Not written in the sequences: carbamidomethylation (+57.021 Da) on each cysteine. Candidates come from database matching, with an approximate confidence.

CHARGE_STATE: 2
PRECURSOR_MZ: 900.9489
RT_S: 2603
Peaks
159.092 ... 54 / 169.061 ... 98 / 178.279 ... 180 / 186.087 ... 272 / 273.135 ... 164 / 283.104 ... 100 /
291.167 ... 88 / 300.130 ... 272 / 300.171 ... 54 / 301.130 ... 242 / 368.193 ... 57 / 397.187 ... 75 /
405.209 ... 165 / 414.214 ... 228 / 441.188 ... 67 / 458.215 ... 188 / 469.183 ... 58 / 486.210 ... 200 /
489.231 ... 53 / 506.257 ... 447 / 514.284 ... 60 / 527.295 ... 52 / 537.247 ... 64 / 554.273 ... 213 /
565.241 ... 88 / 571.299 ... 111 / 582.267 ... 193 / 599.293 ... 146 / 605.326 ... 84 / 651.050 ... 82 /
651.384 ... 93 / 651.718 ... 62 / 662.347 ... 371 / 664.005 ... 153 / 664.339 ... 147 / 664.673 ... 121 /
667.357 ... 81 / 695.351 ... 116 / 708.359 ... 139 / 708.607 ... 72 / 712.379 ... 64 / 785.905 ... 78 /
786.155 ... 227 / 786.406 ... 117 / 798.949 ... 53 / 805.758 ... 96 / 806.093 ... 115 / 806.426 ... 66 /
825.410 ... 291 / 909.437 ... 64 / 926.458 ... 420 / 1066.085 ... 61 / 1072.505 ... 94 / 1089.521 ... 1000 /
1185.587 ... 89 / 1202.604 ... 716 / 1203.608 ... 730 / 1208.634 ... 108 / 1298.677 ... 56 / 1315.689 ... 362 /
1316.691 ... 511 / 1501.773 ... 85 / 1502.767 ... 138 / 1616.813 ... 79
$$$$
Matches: {"GQNWLIYTYGVTNSGK": 0.99}
Modifications: none
Formula: C82H121N21O25
Observed mass: 1799.883 Da
Order not shown by the fragments: G1-Q2, S14-K16
Peaks accounted for:
immonium W 159.09
b2-NH3 169.06
b2 186.09
internal NW-CO 273.14
b3-NH3 283.10
y3 291.17
b3 300.13
internal WL 300.17
internal NW 301.13
y4 405.21
internal NWL 414.21
a4 458.22
b4-NH3 469.18
b4 486.21
y5-NH3 489.23
y5 506.26
internal NWLI 527.30
a5 571.30
b5-NH3 582.27
b5 599.29
y6 605.33
y7 662.35
b6-NH3 695.35
b6 712.38
y8 825.41
y9-NH3 909.44
y9 926.46
y10-NH3 1072.51
y10 1089.52
y11-NH3 1185.59
y11 1202.60
y11 iso1 1203.61
y12 1315.69
y12 iso1 1316.69
y13 1501.77
y13 iso1 1502.77

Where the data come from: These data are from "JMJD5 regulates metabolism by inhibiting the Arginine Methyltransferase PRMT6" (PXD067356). The study covers Homo sapiens and Mus musculus. Experimental condition: genotype: JMJD5 wild type. The enzyme used for digestion was trypsin. The fragmentation method was HCD, and the measurements were made on Orbitrap Fusion Lumos.